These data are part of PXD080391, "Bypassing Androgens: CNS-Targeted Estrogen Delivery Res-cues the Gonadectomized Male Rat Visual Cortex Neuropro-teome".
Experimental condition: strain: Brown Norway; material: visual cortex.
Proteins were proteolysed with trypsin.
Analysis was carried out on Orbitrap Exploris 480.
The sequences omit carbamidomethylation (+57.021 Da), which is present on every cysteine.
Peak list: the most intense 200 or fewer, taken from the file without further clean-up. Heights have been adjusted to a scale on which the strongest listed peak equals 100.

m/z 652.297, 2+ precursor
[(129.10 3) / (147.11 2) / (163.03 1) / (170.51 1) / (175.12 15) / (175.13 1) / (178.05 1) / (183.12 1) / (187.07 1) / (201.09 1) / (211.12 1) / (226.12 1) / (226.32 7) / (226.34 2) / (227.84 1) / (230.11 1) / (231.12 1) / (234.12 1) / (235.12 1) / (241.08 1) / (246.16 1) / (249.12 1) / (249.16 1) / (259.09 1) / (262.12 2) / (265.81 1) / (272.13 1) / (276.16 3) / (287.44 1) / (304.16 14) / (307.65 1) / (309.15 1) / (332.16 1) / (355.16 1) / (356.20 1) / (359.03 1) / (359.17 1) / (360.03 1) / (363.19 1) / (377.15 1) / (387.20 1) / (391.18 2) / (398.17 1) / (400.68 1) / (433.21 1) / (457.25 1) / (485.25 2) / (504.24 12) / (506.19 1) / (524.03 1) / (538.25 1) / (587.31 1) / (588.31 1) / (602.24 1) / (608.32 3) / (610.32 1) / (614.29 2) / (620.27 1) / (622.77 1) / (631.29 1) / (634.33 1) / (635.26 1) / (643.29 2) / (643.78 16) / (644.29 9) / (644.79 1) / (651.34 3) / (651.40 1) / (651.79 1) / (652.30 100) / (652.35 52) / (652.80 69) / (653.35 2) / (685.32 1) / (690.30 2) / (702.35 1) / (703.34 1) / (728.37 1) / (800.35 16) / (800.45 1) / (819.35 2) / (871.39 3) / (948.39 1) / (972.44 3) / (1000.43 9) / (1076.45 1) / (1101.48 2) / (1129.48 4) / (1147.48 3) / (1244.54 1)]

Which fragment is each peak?
175.12 [y1], 304.16 [y2], 433.21 [y3], 504.24 [y4], 690.30 [y6], 819.35 [y7], 948.39 [y8], 1076.45 [y9], 1147.48 [y10], 356.20 [b3], 485.25 [b4], 614.29 [b5], 307.65 [b5^2+], 685.32 [b6], 800.35 [b7], 400.68 [b7^2+], 871.39 [b8], 1000.43 [b9], 1129.48 [b10], 602.24 [y5-NH3], 211.12 [b2-NH3], 457.25 [a4], 972.44 [a9], 1101.48 [a10], 643.29 [precursor-H2O^2+], 643.78 [precursor-NH3^2+], 652.30 [precursor^2+], 187.07 [AD internal], 201.09 [EA internal], 241.08 [EE-H2O internal], 259.09 [EE internal], 644.29 [precursor-NH3^2+ 13C], 644.79 [precursor-NH3^2+ 13C2], 652.80 [precursor^2+ 13C]

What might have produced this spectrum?
RAQEEADAEER, probability 0.99

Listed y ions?
y1, y2, y3, y4, y6, y7, y8, y9 and y10.